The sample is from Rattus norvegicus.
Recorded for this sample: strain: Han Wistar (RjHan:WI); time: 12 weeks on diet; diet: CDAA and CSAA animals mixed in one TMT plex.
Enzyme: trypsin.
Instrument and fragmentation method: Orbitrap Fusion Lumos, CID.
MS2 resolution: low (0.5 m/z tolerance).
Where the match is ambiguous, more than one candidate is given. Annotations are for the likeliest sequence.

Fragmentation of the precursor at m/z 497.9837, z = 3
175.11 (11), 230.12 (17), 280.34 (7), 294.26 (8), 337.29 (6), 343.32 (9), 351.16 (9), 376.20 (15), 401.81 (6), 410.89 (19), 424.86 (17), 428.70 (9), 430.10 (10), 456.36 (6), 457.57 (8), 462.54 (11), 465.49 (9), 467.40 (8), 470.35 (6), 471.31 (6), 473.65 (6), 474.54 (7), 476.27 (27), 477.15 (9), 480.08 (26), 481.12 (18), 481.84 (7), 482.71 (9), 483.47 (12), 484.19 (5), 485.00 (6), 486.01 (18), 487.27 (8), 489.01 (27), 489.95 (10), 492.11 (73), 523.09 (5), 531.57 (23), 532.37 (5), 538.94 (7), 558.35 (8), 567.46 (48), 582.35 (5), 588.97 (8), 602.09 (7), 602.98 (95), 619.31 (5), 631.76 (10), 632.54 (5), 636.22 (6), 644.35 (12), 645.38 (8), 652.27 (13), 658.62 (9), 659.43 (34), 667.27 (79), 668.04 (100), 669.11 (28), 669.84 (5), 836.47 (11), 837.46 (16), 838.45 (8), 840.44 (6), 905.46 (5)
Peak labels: 602.98 (b7++), 492.11 (prec-H2O+++), 567.46 (b6++), 659.43 (b8++), 424.86 (b3++), 644.35 (y6), 175.11 (y1), 430.10 (y4), 351.16 (b2++), 294.26 (b1++), 905.46 (y8)
Candidate peptides:
#1 (+229.16)-K(+229.16)NFLTAAIR (secure, 99%)
Error: -3.1 ppm | Share of listed intensity explained: 31% | Backbone bonds with an ion: 7 of 8 | Protein's organism: Rattus norvegicus | Measured neutral mass: 1490.929 Da